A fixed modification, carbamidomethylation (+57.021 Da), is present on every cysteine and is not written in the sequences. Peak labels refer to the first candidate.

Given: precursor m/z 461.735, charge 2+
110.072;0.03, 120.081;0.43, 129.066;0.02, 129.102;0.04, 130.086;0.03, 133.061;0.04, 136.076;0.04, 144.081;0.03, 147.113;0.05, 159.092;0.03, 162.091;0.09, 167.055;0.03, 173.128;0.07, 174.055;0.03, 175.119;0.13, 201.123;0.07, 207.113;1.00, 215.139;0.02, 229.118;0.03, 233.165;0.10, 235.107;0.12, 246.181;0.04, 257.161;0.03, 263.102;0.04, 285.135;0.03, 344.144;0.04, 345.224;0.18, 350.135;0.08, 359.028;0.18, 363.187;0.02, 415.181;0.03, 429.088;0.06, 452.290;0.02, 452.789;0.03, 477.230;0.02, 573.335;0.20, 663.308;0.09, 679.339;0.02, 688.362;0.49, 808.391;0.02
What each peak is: 120.081: immonium F; 175.119: y1; 201.123: internal-DL-CO; 207.113: a2; 229.118: internal-DL; 235.107: b2; 257.161: y2-NH3; 263.102: internal-FD; 344.144: internal-DLD; 345.224: y3; 350.135: b3; 415.181: internal-DLDA; 573.335: y5; 688.362: y6
Top hit: SFDLDAVR (confidence 90%)
Modifications: none | Formula: C40H63N11O14 | Matched intensity: 71% | Measured neutral mass: 921.455 Da | Cleavage: one end was not made by the enzyme

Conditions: Proteins were cut into peptides with trypsin. Spectra were acquired by HCD fragmentation; the instrument was Q Exactive HF.